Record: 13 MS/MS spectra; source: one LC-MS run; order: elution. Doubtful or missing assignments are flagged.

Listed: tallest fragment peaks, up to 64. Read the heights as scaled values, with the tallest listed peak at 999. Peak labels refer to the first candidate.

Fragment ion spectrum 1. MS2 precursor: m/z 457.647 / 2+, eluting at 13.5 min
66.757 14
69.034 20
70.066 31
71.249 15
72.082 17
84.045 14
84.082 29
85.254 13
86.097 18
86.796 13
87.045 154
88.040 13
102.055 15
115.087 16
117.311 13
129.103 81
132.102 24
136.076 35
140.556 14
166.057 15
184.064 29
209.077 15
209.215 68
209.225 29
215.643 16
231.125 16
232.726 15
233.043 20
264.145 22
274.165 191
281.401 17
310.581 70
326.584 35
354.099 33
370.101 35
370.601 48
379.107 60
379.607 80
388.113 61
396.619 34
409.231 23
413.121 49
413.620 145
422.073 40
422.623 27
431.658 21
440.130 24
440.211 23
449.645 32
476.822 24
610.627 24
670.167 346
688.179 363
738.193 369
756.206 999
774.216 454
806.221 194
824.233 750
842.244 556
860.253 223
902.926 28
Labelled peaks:
y7: 756.206
b7: 738.193
y1-H2O: 102.055
imm(E-H2O): 84.045
imm(D): 88.040
Rank 1: TGEECDCGT
Match confidence: 50%

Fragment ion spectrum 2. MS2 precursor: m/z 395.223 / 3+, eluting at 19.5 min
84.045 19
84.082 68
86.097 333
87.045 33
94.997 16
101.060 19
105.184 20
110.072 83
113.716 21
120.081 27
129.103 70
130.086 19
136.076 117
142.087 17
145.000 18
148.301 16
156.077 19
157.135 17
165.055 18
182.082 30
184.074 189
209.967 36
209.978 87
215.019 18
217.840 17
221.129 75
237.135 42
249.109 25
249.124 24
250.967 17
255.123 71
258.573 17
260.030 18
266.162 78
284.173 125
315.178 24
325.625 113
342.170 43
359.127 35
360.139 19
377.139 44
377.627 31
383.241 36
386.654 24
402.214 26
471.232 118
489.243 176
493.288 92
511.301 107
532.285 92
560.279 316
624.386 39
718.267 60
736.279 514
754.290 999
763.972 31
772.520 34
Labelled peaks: none made
Rank 1: no confident match

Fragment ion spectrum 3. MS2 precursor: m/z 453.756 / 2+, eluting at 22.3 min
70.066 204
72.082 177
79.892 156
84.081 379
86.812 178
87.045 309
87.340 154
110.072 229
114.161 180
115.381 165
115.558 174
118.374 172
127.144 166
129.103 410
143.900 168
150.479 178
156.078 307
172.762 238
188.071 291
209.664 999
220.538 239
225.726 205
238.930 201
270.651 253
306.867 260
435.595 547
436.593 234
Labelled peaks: none made
Rank 1: unidentified

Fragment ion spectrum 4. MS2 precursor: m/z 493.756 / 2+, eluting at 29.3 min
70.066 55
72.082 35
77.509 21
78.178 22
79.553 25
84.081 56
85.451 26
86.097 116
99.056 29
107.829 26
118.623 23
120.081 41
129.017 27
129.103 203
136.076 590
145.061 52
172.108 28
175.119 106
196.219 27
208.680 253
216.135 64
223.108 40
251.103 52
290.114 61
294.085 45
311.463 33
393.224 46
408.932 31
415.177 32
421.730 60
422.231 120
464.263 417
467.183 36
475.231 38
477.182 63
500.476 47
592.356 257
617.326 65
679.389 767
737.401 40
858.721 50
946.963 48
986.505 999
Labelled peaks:
y1 +R: 175.119
y3 +FA: 393.224
y4 +A: 464.263
y5 +K: 592.356
y6 +S: 679.389
y7^2+ +Y: 421.730
b2 +GS: 145.061
b3-H2O: 290.114
parent: 986.505
int. SK: 216.135
int. SY-CO: 223.108
int. SY: 251.103
imm(K-NH3): 84.081
imm(F): 120.081
imm(Y): 136.076
Rank 1: GSYSKAFAR
Match confidence: 99%

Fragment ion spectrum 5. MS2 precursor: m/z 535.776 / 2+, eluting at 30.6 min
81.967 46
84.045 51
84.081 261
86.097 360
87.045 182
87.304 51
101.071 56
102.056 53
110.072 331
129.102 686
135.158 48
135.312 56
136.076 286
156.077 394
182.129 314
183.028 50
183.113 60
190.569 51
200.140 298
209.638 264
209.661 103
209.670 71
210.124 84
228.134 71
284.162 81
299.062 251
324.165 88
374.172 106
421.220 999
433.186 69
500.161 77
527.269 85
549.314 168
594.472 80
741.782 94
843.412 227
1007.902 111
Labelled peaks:
y1 +H: 156.077
y3 +PA: 324.165
y4 +P: 421.220
y5 +K: 549.314
y7 +YM: 843.412
b2 +QV: 228.134
b2-H2O: 210.124
b3-NH3: 374.172
a1: 101.071
a2: 200.140
imm(Q-NH3): 84.045
imm(K-NH3): 84.081
imm(H): 110.072
imm(Y): 136.076
Rank 1: QVYMKPPAH
Match confidence: 99%

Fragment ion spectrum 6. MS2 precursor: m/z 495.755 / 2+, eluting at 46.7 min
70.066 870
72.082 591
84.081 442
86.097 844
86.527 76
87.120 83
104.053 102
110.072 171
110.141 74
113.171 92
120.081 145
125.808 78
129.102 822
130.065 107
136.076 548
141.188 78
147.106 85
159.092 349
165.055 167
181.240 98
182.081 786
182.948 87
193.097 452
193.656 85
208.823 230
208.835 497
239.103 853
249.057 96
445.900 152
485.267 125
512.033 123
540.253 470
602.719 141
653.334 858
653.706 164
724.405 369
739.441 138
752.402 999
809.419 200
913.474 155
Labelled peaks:
y1 +Y: 182.081
y2 +G: 239.103
b5: 540.253
b6 +I: 653.334
b7 +V: 752.402
b8 +G: 809.419
a7: 724.405
imm(P): 70.066
imm(V): 72.082
imm(L/I): 86.097
imm(Y): 136.076
Rank 1: RPNGDIVGY
Match confidence: 85%

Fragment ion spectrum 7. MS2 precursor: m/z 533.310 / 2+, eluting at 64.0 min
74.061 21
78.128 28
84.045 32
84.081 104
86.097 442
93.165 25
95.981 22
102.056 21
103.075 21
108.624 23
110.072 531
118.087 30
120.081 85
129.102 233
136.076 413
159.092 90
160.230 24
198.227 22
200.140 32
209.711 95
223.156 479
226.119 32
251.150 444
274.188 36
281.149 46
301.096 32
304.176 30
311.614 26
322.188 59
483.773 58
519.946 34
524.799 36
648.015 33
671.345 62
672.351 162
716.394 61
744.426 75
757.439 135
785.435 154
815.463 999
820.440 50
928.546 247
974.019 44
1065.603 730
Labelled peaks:
y1 +V: 118.087
y2 +R: 274.188
y6: 744.426
y7 +A: 815.463
y8 +L: 928.546
b2 +HL: 251.150
b3 +A: 322.188
b4^2+ +E: 226.119
b3-H2O: 304.176
a2: 223.156
parent: 1065.603
imm(E-H2O): 84.045
imm(L/I): 86.097
imm(E): 102.056
imm(H): 110.072
Rank 1: HLAEVLERV
Match confidence: 85%

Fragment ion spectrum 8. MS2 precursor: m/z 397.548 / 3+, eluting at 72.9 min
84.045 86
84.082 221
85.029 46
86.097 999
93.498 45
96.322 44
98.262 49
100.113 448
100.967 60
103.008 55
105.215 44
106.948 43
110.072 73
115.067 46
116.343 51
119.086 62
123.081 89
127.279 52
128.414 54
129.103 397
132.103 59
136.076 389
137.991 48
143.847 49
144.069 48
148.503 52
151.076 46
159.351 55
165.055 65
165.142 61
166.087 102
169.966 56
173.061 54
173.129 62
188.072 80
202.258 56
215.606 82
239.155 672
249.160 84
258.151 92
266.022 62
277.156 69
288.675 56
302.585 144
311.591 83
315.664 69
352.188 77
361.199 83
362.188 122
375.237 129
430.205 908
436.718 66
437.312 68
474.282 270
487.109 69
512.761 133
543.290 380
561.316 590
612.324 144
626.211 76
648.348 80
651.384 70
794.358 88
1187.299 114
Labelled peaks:
y2 +RW: 361.199
y3 +I: 474.282
y4 +S: 561.316
y5 +S: 648.348
b4: 430.205
b4^2+: 215.606
b5 +L: 543.290
b6^2+ +S: 315.664
imm(L/I): 86.097
Rank 1: TRGDLSSIRW
Match confidence: 99%

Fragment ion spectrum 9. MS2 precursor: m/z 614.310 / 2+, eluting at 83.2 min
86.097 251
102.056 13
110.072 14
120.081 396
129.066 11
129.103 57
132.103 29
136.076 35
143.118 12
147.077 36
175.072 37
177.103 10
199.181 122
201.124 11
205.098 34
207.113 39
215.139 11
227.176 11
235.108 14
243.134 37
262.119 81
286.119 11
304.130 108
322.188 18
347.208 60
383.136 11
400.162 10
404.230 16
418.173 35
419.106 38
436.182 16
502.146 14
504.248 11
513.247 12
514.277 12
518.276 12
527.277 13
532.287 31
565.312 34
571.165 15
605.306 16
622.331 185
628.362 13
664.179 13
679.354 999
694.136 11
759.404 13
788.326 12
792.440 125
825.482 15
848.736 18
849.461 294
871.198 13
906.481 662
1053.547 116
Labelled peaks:
y2 +RF: 322.188
y5 +GSV: 565.312
y6 +G: 622.331
y7 +G: 679.354
y8 +L: 792.440
y9 +G: 849.461
y10 +G: 906.481
y11 +F: 1053.547
y11^2+: 527.277
b2 +SS: 175.072
b5 +FGG: 436.182
y3-NH3: 404.230
y11-H2O^2+: 518.276
b3-H2O: 304.130
b5-H2O: 418.173
a2: 147.077
parent-H2O^2+: 605.306
int. FG-CO: 177.103
int. FG: 205.098
int. SF-CO: 207.113
int. SF: 235.108
int. FGG: 262.119
imm(L/I): 86.097
imm(F): 120.081
Rank 1: SSFGGLGGGSVRF
Match confidence: 99%

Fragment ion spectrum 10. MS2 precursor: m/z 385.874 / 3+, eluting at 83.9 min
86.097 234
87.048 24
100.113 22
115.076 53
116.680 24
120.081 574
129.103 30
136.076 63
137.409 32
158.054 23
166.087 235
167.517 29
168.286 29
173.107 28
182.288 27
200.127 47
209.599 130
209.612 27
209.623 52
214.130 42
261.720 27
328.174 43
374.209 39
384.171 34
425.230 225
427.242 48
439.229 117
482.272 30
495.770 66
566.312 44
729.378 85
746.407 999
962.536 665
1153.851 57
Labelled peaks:
y1 +F: 166.087
y4 +RML: 566.312
y5 +Y: 729.378
b2 +GR: 214.130
b3 +N: 328.174
b4 +V: 427.242
b6 +YR: 746.407
b7^2+ +M: 439.229
b8^2+ +L: 495.770
imm(L/I): 86.097
imm(F): 120.081
imm(Y): 136.076
Rank 1: GRNVYRMLF
Match confidence: 99%

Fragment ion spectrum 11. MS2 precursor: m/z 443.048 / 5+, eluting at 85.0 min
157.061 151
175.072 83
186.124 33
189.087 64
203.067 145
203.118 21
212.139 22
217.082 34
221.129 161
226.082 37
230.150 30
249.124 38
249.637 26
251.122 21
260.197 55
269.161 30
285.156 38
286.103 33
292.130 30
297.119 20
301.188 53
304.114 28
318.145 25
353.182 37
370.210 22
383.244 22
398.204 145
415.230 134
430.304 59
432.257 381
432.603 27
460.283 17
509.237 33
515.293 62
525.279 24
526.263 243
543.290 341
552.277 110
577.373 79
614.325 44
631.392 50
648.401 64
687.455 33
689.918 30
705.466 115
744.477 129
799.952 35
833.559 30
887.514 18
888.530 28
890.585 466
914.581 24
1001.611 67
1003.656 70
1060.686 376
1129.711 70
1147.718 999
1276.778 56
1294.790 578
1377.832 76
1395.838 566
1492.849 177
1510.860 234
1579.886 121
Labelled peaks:
y2 +LK: 260.197
y4 +GL: 430.304
y5 +F: 577.373
y6 +K: 705.466
y7 +K: 833.559
y8 +G: 890.585
y10 +GI: 1060.686
y11 +S: 1147.718
y11^3+: 383.244
y12 +F: 1294.790
y13 +T: 1395.838
y14 +D: 1510.860
b2 +KT: 230.150
b3 +A: 301.188
b4 +N: 415.230
b5 +Q: 543.290
b6 +A: 614.325
y11-H2O: 1129.711
y12-H2O: 1276.778
y13-H2O: 1377.832
y14-H2O: 1492.849
y15-H2O: 1579.886
b2-H2O: 212.139
b4-NH3: 398.204
b5-H2O: 525.279
b5-NH3: 526.263
a5: 515.293
int. SD-CO: 175.072
int. GK: 186.124
int. DT-CO: 189.087
int. SD: 203.067
int. DT: 217.082
int. TF-CO: 221.129
int. TF: 249.124
int. SDT-H2O: 286.103
int. FSG: 292.130
int. SDT: 304.114
Rank 1: KTANQASDTFSGIGKKFGLLK
Match confidence: 99%

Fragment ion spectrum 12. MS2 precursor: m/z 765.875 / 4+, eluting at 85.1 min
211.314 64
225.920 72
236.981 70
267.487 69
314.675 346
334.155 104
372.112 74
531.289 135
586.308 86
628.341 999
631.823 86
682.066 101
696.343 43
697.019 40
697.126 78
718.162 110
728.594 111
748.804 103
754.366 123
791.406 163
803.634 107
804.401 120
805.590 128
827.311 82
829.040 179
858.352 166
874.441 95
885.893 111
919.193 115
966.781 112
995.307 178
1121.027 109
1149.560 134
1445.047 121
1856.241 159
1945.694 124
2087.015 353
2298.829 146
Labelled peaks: none made
Rank 1: not identified

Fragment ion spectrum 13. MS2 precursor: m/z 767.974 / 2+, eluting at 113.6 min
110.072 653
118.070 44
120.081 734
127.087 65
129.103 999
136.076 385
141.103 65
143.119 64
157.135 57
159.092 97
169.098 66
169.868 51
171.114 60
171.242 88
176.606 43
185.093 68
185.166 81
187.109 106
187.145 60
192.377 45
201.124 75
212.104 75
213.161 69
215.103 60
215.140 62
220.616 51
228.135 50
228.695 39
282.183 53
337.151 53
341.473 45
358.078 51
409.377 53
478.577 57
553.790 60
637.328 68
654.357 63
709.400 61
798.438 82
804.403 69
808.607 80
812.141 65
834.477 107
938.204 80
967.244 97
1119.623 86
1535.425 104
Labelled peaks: none made
Rank 1: no reliable match

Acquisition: Sample origin: Homo sapiens. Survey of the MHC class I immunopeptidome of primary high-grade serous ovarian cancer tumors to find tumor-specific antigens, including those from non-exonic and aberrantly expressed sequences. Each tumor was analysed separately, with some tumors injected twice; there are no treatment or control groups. Conditions of this sample: material: ovarian tumor tissue; clinical group: high-grade serous ovarian carcinoma; extract: MHC class I immunoprecipitated peptides (W6/32). Peptides analyzed as is, no protease digest. The experiment used Q Exactive HF as its mass spectrometer.